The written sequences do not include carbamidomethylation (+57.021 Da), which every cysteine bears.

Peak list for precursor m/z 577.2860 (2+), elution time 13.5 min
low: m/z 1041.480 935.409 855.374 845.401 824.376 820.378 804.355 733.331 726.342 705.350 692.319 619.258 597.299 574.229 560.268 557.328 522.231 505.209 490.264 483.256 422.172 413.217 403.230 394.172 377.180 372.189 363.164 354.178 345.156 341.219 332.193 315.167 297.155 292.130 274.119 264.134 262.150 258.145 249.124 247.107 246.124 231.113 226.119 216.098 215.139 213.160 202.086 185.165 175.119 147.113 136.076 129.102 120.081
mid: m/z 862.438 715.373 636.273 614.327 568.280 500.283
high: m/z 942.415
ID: QYFTNPAGQK
Confidence: 0.99
Other possibilities: n/a
Mods: none; Calculated monoisotopic mass: 1152.5564 Da; Precursor mass error: +0.9 ppm; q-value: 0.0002
What each peak is:
ion	m/z
imm F	120.081
y1-H2O	129.102
imm Y	136.076
y1	147.113
internal TN	216.098
internal PAG	226.119
internal FT-H2O	231.113
internal FT	249.124
y2-NH3	258.145
a2	264.134
b2-H2O	274.119
b2	292.130
y3-NH3	315.167
y3	332.193
internal FTN-H2O	345.156
internal PAGQ	354.178
internal FTN	363.164
y4	403.230
b3-NH3	422.172
y5-NH3	483.256
y5	500.283
b4-H2O	522.231
p-H2O++	568.280
y6-NH3	597.299
y6	614.327
b5-H2O	636.273
y7	715.373
b6-H2O	733.331
y8	862.438

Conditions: The sample originates from Polytomella sp. SAG 198.80. The sample: strain: SAG 198.80; material: cells; medium: HBP medium with butyrate (1 gC/L); time: exponential growth phase. Proteins were proteolysed with trypsin. Instrument | Q Exactive HF.